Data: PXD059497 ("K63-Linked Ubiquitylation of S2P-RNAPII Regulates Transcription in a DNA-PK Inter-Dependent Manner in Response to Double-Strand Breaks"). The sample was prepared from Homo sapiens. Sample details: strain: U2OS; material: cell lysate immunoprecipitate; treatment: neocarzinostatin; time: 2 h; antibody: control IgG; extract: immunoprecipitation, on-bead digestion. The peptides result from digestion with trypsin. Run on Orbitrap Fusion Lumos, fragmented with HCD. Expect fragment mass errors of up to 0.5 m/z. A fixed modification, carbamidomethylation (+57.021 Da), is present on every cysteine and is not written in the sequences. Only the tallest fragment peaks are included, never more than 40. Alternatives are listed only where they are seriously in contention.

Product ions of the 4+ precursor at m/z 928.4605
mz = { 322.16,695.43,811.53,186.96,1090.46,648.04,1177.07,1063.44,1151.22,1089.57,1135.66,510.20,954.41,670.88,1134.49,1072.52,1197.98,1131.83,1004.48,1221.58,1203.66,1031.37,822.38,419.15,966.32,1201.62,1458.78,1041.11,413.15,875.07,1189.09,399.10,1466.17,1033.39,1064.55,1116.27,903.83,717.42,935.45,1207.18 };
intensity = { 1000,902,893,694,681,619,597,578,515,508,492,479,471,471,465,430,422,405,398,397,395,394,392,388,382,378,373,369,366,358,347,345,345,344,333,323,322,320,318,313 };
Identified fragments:
- 322.16: y2
- 1063.44: y9
- 1134.49: y10
- 1135.66: y19²⁺
- 1089.57: y28³⁺
- 966.32: b16²⁺
- 1064.55: y9+i
Putative peptide: EEDAEKAVIDLNNRWFNGQPIHAELSPVTDFR (confidence 0.60)
Observed mass: 3709.813 Da